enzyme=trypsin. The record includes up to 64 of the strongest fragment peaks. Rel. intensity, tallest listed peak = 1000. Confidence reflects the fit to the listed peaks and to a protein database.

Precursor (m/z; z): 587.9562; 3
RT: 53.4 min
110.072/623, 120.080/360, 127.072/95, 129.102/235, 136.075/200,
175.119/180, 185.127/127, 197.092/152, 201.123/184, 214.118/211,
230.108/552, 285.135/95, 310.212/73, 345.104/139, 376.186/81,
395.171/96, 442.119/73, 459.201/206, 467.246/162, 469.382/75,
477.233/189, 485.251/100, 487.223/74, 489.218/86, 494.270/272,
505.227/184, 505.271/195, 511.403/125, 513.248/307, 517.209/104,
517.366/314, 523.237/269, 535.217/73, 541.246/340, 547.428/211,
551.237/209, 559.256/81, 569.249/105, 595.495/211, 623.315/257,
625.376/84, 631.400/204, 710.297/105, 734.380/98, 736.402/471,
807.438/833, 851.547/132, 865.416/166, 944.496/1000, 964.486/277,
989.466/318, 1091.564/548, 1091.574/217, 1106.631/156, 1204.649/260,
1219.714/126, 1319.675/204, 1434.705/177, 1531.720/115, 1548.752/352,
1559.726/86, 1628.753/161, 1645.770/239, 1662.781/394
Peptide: VNNDDIFHALEGVYR [0.99]
Modified residues: none; Molecular formula: C78H116N22O25; Precursor mass error: -0.8 ppm; Explained intensity: 54%; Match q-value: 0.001; Observed mass: 1760.847 Da; Residues the ladder does not order: G12-Y14
Peaks accounted for:
110.072 → imm. H
120.080 → imm. F
136.075 → imm. Y
175.119 → y1+
185.127 → internal-AL
197.092 → b2-NH3+
214.118 → b2+
285.135 → internal-FH
345.104 → internal-NDD
376.186 → internal-DIF
494.270 → y4+
505.227 → b9-NH3++
513.248 → internal-DIFH
623.315 → y5+
736.402 → y6+
807.438 → y7+
944.496 → y8+
1091.564 → y9+
1204.649 → y10+
1319.675 → y11+
1434.705 → y12+
1531.720 → y13-NH3+
1548.752 → y13+
1645.770 → y14-NH3+
1662.781 → y14+